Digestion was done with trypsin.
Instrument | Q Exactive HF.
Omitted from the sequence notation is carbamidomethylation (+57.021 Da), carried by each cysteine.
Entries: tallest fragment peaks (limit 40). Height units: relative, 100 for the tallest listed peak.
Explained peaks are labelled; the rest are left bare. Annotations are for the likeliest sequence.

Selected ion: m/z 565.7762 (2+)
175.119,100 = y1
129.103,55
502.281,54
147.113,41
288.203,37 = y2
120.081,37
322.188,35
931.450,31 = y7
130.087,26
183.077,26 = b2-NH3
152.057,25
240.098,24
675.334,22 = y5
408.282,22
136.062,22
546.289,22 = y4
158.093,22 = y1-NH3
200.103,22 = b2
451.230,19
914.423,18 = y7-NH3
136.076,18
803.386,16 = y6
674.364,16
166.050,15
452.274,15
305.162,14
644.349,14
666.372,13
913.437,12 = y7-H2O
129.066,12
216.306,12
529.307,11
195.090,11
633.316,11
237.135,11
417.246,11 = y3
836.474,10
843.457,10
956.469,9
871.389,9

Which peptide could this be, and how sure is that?
AQQQEEELR (99%)

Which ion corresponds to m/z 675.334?
Ion y5 is the peak at m/z 675.334: the last 5 residues (EEELR), charge 1+.

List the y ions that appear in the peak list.
y1, y2, y3, y4, y5, y6 and y7.

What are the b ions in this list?
b2.